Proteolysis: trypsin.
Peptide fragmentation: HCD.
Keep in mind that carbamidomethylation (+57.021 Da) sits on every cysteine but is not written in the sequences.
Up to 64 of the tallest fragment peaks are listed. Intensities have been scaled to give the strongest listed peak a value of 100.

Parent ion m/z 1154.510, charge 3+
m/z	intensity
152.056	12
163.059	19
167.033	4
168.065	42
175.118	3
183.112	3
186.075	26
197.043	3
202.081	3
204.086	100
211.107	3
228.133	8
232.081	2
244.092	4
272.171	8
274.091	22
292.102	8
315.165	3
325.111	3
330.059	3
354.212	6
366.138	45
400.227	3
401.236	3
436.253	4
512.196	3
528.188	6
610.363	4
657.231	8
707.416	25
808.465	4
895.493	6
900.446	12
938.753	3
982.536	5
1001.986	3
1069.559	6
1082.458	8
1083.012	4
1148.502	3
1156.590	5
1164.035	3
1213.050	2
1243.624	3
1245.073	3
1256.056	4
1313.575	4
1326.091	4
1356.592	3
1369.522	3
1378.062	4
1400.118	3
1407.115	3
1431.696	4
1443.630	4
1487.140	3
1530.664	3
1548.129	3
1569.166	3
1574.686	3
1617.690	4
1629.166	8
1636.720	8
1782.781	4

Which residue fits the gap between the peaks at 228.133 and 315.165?
The gap equals 87.032 and corresponds to serine (S), which has a residue mass of 87.032.

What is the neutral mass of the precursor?
Subtract 1.00728 from the m/z and multiply the result by 3: 3460.508 Da.

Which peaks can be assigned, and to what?
y1	175.118
b2-NH3	211.107
b2	228.133
y2	272.171
b3	315.165
y6^2	354.212
y3	400.227
int PPLQ	436.253
y5	610.363
y6	707.416
y7	808.465
y8	895.493
y9	982.536
y10	1069.559
p-H2O^3	1148.502
y11	1156.590
y12	1243.624
y23^2	1256.056
y25^2	1356.592
b27-NH3^2	1369.522
b27^2	1378.062
y26^2	1400.118
y14	1431.696
y27^2	1443.630
y28^2	1487.140
y29^2	1530.664
y31^2	1617.690

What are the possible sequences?
LNSSSSSSSNSSNEREDFDSTSSSSSTPPLQPR
ID confidence: very high

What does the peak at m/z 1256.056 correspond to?
The peak at m/z 1256.056 belongs to y23^2, i.e. the last 23 residues (SSNEREDFDSTSSSSSTPPLQPR), charge 2+.

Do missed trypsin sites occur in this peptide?
1 (after R15).

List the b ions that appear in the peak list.
b2, b3 and b27.

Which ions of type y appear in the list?
y1, y2, y3, y5, y6, y7, y8, y9, y10, y11, y12, y14, y23, y25, y26, y27, y28, y29 and y31.